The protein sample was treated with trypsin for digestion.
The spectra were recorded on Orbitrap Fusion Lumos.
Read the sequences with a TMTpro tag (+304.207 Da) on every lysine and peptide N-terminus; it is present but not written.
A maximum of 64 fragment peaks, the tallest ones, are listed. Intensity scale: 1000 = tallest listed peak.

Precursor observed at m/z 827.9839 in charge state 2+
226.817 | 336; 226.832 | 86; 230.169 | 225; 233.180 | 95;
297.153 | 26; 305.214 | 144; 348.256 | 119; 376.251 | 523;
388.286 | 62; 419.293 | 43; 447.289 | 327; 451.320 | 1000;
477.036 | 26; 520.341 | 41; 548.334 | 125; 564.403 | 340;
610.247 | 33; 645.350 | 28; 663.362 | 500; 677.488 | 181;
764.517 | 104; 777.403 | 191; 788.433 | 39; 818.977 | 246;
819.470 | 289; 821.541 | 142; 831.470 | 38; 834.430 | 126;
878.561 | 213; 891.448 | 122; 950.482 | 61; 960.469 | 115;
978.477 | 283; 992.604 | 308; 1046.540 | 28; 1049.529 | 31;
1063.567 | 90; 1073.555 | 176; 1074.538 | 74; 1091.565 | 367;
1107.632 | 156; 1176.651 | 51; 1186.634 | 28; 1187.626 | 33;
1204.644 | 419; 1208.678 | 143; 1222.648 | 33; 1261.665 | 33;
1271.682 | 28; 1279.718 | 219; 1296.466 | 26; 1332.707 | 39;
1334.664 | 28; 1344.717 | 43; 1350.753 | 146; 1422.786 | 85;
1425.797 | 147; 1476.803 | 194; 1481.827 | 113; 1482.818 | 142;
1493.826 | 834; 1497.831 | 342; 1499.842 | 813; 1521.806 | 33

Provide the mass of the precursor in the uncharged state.
1653.953 Da, obtained as 2 × (m/z − 1.00728).

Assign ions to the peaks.
451.32: y1 +K
564.40: y2 +I
677.49: y3 +L
764.52: y4 +S
821.54: y5 +G
878.56: y6 +G
992.60: y7 +N
1107.63: y8 +D
1208.68: y9 +T
1279.72: y10 +A
376.25: b1 +A
447.29: b2 +A
548.33: b3 +T
663.36: b4 +D
777.40: b5 +N
834.43: b6 +G
891.45: b7 +G
978.48: b8 +S
1091.57: b9 +L
1204.64: b10 +I
645.35: b4-H2O
960.47: b8-H2O
1073.56: b9-H2O
1074.54: b9-NH3
1186.63: b10-H2O
1187.63: b10-NH3
348.26: a1
419.29: a2
520.34: a3
950.48: a8
1063.57: a9
1176.65: a10
818.98: precursor-H2O^2
819.47: precursor-NH3^2
305.21: intact tag

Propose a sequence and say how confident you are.
AATDNGGSLIK - confident

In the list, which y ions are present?
y1, y2, y3, y4, y5, y6, y7, y8, y9 and y10.